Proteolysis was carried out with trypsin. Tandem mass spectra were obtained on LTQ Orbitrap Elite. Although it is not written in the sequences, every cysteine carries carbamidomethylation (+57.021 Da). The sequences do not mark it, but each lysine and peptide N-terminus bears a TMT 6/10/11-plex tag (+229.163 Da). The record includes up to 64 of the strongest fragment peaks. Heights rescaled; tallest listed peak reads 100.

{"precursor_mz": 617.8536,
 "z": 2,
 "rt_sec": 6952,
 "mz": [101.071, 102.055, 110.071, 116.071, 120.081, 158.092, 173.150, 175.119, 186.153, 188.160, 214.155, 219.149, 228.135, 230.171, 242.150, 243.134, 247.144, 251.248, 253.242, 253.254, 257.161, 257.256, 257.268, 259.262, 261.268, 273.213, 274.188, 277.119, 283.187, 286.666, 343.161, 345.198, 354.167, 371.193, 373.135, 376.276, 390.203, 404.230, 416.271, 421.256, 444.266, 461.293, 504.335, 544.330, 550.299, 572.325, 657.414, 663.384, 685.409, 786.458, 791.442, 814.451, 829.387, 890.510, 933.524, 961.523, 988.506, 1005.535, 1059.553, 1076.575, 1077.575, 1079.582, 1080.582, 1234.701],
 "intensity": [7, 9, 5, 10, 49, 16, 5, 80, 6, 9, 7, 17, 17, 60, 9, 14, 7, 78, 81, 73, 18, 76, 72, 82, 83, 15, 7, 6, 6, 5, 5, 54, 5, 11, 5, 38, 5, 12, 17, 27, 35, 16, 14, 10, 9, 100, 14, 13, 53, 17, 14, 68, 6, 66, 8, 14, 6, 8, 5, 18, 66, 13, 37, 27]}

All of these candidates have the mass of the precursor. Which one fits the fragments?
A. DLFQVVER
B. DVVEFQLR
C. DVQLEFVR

(C)
Matched fragment ions of the b and y series: 3 for A, 5 for B and 13 for C.

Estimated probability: 0.99
Annotation:
mz,ion
101.071,Q immonium
102.055,E immonium
120.081,F immonium
158.092,y1-NH3
175.119,y1
230.171,intact tag
257.161,y2-NH3
274.188,y2
345.198,b1
371.193,internal QLE
390.203,internal LEF
404.230,y3-NH3
416.271,a2
421.256,y3
444.266,b2
544.330,a3
550.299,y4
572.325,b3
657.414,a4
663.384,y5
685.409,b4
786.458,a5
791.442,y6
814.451,b5
890.510,y7
933.524,a6
961.523,b6
1234.701,prec